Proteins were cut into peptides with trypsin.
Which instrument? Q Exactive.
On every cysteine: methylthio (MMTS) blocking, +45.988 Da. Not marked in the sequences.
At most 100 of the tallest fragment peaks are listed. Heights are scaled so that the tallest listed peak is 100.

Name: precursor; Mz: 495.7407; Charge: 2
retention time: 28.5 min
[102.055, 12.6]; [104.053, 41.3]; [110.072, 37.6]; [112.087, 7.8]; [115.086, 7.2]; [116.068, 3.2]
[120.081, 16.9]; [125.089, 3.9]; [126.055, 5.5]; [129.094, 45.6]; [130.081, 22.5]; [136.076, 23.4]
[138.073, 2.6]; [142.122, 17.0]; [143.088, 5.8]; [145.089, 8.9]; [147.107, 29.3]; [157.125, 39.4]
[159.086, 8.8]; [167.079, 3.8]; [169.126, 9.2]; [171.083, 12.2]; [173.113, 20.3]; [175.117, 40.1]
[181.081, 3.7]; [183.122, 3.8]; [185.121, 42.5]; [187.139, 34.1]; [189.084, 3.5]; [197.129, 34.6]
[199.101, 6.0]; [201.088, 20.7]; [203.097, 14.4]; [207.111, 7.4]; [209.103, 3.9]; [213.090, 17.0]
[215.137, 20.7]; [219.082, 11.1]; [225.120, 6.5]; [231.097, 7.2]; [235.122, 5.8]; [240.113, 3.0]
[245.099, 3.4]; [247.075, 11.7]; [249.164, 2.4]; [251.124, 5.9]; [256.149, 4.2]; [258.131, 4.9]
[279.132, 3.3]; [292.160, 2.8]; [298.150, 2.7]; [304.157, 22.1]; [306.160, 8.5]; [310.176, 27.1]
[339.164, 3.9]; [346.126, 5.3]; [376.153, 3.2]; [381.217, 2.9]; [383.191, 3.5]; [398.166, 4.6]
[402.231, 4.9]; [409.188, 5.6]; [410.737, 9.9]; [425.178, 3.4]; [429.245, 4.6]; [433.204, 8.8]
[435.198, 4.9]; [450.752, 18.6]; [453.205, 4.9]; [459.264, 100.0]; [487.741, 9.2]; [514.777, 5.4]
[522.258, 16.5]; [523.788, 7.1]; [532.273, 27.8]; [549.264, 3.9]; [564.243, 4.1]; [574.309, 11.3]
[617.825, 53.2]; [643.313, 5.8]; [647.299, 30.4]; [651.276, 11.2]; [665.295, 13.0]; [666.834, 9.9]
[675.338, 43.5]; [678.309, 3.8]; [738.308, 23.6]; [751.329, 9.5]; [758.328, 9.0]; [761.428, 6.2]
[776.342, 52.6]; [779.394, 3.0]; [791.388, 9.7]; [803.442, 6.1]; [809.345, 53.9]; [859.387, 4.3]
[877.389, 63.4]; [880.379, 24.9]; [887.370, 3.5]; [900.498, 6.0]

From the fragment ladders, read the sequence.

The precursor is at m/z 495.7407, its charge is 2+, and its neutral mass is 989.467 Da.

Beginning at water plus a proton (19.018), read the y ions from the C-terminus:
y1 175.117: +156.099 = R
y2 304.157: +129.040 = E
y3 433.204: +129.047 = E
y4 532.273: +99.069 = V
y5 647.299: +115.026 = D
y6 776.342: +129.043 = E
y7 877.389: +101.047 = T
Step from the last y ion to MH+: 113.09 = L/I

The matching sequence is ITEDVEER, which has a calculated mass of 989.467 Da. Note that the steps do not separate L from I.

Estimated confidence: 99%
Annotated peaks: y1 175.117; y2 304.157; y3 433.204; y4 532.273; y5 647.299; y6 776.342; y7 877.389; b2 215.137; y6-H2O 758.328; y7-H2O 859.387; b2-H2O 197.129; internal TED 346.126; E immonium 102.055; R-NH3 immonium 112.087